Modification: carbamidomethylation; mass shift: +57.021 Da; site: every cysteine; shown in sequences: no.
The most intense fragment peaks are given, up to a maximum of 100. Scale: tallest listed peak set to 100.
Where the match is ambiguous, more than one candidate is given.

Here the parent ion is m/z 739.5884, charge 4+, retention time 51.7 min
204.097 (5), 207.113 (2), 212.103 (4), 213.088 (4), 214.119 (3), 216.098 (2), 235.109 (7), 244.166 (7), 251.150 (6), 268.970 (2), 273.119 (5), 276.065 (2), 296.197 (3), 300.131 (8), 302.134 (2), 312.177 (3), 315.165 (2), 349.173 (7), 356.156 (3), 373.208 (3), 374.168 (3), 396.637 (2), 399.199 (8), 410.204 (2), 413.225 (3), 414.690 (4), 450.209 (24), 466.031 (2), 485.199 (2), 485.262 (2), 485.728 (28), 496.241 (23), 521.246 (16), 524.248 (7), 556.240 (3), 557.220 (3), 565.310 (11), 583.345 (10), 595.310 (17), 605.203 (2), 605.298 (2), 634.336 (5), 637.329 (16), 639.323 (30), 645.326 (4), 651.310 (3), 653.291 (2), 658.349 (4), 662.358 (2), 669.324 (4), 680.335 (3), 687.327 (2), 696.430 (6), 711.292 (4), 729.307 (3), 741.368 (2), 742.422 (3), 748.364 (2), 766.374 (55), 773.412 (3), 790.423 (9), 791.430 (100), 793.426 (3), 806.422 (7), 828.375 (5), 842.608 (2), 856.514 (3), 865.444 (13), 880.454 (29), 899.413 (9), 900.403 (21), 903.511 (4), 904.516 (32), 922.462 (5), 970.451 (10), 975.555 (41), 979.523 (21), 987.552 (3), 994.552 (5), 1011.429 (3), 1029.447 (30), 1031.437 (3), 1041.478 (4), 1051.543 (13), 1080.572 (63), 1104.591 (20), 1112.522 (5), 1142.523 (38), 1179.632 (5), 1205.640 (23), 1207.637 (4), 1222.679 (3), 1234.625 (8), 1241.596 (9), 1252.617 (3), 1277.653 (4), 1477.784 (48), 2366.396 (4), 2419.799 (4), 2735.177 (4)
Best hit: HLGSELEVGQEIDCM[Oxidation]VIECTPETHR
Certainty: 99%
Formula: C121H195N35O45S3 | Theoretical neutral mass: 2954.3208 Da | From protein: Cytidylate kinase (rpsA, A0A0B7GP67) | Residues: 646-670 | Measured neutral mass: 2954.324 Da
Fragment matches:
mz,ion
207.11,y3^2
251.15,b2
312.18,y2
413.23,y3
524.25,b5
637.33,b6
639.32,y5
748.36,b7-H2O
766.37,b7
865.44,b8
900.40,y7
922.46,b9
1011.43,y8-H2O
1029.45,y8
1142.52,y9
1241.60,y10
Probably mixed in: SGQTEALPVVFSDK (2+), giving b3 273.12, y3 349.17, b4 374.17, y4 496.24, y5 595.31, b7 687.33, y7 791.43, y8 904.52, y9 975.56, y10 1104.59, y11 1205.64

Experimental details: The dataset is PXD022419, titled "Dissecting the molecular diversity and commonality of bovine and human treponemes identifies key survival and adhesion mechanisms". Sample details: organism: Treponema phagedenis; material: cell pellet. Protein digestion was performed with trypsin. Spectra from Q Exactive.